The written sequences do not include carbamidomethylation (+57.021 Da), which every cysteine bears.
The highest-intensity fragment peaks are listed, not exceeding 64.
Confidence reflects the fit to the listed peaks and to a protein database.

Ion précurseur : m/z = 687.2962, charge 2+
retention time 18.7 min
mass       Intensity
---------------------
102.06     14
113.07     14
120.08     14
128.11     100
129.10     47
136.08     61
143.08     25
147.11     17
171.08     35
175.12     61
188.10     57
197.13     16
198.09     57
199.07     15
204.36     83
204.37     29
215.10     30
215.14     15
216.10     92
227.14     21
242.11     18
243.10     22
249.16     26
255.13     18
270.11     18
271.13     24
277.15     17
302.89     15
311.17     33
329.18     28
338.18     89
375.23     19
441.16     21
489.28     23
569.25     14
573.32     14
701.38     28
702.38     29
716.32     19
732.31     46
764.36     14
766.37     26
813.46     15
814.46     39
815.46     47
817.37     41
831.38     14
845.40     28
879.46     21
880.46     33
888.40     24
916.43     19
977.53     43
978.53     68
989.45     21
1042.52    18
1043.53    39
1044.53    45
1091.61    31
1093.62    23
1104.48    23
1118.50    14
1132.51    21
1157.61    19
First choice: [+26.0157]-NEDTATYFCAR [70%]
Precursor neutral mass: 1372.578 Da
Annotated peaks: {"175.12": "y1", "716.32": "y5", "817.37": "y6", "888.40": "y7", "989.45": "y8", "1104.48": "y9", "270.11": "b2", "113.07": "a1", "242.11": "a2", "102.06": "immonium E", "120.08": "immonium F", "136.08": "immonium Y"}

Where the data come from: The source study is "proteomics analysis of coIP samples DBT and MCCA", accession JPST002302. Species of origin: Mus musculus. The sample: treatment: IgG control pull-down. Proteins were digested with trypsin. The spectra come from Q Exactive, and fragmentation was by HCD.